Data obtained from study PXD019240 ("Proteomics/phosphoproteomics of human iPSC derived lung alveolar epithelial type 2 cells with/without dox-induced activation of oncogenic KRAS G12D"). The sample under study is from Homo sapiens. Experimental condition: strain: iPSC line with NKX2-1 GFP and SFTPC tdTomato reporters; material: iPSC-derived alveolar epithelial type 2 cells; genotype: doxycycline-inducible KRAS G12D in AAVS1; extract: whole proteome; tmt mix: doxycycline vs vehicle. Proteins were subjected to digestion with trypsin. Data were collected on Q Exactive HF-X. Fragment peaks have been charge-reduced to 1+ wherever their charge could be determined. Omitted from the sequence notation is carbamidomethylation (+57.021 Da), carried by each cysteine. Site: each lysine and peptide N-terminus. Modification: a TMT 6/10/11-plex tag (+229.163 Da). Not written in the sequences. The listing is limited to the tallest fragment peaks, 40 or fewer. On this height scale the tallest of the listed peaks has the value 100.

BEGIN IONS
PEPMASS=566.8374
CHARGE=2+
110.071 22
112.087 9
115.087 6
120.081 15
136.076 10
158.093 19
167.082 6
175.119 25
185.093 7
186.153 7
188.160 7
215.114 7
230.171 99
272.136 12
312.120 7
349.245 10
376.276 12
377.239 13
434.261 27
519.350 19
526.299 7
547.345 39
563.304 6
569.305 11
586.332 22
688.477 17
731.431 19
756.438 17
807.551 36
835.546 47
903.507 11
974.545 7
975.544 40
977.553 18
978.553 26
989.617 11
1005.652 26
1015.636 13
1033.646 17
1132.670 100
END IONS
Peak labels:
mz,ion
1132.670,p
230.171,whole tag
547.345,b3
434.261,b2
175.119,y1
586.332,y6
158.093,y1-NH3
519.350,a3
731.431,b5
756.438,y8
120.081,imm. F
377.239,b1
272.136,y3-NH3
569.305,y6-NH3
349.245,a1
112.087,imm. R-NH3
215.114,y2-NH3
Sequences that fit:
- FGLPSLGGR | secure, 98%
PTMs: only the fixed ones
Elemental formula: C49[13C]4H86N13[15N]O13
Monoisotopic mass: 1131.6603 Da
Precursor mass error: -0.1 ppm
Matched intensity: 56%
Cleavages seen: 5 of 8
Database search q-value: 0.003
Protein: Signal-induced proliferation-associated protein 1 (SIPA1, Q96FS4)
Protein positions: 555-563
Taxon: Homo sapiens
Measured neutral mass: 1131.660 Da
Order taken from the database: P4-S5, L6-G8